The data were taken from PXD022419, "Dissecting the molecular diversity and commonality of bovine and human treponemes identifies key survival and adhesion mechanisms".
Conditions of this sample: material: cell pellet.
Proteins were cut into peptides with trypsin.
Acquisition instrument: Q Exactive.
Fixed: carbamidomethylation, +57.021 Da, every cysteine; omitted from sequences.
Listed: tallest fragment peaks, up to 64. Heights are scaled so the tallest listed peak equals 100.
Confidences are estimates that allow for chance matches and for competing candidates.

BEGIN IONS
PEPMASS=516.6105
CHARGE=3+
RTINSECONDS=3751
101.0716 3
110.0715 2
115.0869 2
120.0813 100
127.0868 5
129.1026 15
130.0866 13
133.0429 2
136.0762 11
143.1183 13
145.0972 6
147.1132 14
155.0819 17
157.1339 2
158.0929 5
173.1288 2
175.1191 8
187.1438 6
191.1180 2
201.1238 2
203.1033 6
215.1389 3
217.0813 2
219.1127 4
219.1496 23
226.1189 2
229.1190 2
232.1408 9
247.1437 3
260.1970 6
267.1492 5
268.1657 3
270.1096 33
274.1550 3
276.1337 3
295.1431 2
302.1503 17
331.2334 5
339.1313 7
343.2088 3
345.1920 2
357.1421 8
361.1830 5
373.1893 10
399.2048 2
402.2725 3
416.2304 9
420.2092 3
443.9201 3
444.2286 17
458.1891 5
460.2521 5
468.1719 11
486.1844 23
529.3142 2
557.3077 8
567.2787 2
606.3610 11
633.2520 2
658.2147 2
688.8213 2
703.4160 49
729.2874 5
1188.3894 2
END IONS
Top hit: FVPGDSEIPGFAALK
Probability: 99%
Also possible: none
Formula: C73H110N16O21 | Calculated mass: 1546.8031 Da | Share of listed intensity explained: 67% | Cleavages seen: 7 of 14 | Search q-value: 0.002 | Observed mass: 1546.810 Da
Fragment assignments:
120.08,imm. F
127.09,int(PG-28)
129.10,y1-18
130.09,y1-17
147.11,y1
155.08,int(PG)
191.12,int(FA-28)
217.08,int(SE)
219.11,int(FA)
219.15,a2
247.14,b2
260.20,y2
268.17,int(IPG)
270.11,int(PGD)
276.13,int(GFA)
302.15,int(PGF)
331.23,y3
357.14,int(PGDS)
373.19,int(PGFA)
402.27,y4
486.18,int(PGDSE)
557.31,int(PGFAAL)
606.36,y6
703.42,y7